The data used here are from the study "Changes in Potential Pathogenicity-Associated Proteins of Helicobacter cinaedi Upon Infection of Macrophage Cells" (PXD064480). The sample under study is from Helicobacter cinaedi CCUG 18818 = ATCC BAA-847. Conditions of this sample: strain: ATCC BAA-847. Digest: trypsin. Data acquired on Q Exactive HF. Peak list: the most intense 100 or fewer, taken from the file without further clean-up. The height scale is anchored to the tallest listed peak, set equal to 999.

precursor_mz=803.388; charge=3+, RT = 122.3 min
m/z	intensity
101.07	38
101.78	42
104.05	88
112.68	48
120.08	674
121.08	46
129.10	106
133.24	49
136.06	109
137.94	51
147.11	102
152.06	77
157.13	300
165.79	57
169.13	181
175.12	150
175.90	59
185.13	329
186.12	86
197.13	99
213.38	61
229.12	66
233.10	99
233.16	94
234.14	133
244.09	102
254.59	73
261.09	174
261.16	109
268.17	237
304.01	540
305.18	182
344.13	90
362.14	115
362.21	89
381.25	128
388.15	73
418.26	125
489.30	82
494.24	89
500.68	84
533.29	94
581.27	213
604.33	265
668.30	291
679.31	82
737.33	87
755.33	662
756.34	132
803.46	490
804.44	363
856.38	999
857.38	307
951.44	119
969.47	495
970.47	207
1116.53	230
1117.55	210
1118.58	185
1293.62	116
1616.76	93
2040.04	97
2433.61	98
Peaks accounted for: 104.05 is imm. M; 120.08 is imm. F; 121.08 is imm. F M+1; 175.12 is y1; 229.12 is internal DL; 233.10 is a2; 233.16 is internal FL-CO; 244.09 is internal AGD; 261.09 is b2; 261.16 is internal FL; 344.13 is b3-H2O; 362.14 is b3; 494.24 is y4; 581.27 is y5; 668.30 is y6; 679.31 is b6; 737.33 is y7-H2O; 755.33 is y7; 756.34 is y7 M+1; 856.38 is y8; 951.44 is y9-H2O; 969.47 is y9; 970.47 is y9 M+1; 1116.53 is y10; 1616.76 is y16
Likeliest peptide: METFLGLSGAGDLFLTSSSTMSR (confident)
Theoretical neutral mass: 2407.1399 Da
Bond coverage: 12 of 22
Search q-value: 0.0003
Protein: Glycerol-3-phosphate dehydrogenase [NAD(P)+] (gpsA, A0AAI8QHT1)
Order not fixed by the main ion series: M1-E2, F4-G6, S8-L13, T20-S22